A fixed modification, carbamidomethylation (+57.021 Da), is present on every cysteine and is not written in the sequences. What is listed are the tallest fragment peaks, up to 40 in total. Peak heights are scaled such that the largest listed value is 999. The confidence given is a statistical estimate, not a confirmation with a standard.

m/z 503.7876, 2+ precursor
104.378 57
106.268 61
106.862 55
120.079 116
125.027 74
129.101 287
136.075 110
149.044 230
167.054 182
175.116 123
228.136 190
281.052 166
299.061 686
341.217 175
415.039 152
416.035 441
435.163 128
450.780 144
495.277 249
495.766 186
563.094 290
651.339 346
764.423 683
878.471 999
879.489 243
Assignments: 878.471 y7; 764.423 y6; 651.339 y5; 495.277 precursor-NH3²⁺; 175.116 y1; 136.075 Y immonium
Candidate sequences:
- KNLAEYLR 98%
Mods: none
Chemical formula: C45H75N13O13
Theoretical neutral mass: 1005.5607 Da
Precursor mass error: -0.1 ppm
Share of listed intensity explained: 39%
Bond coverage: 4 of 7
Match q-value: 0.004
Species: Drosophila melanogaster
Measured neutral mass: 1005.561 Da

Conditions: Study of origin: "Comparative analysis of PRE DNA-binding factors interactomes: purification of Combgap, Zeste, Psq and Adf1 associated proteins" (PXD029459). Biological source: Drosophila melanogaster. The sample: strain: S2 cells; material: nuclear extract; extract: immunoprecipitation eluate. Proteins were cut into peptides with trypsin. Data acquired on Orbitrap Fusion Lumos.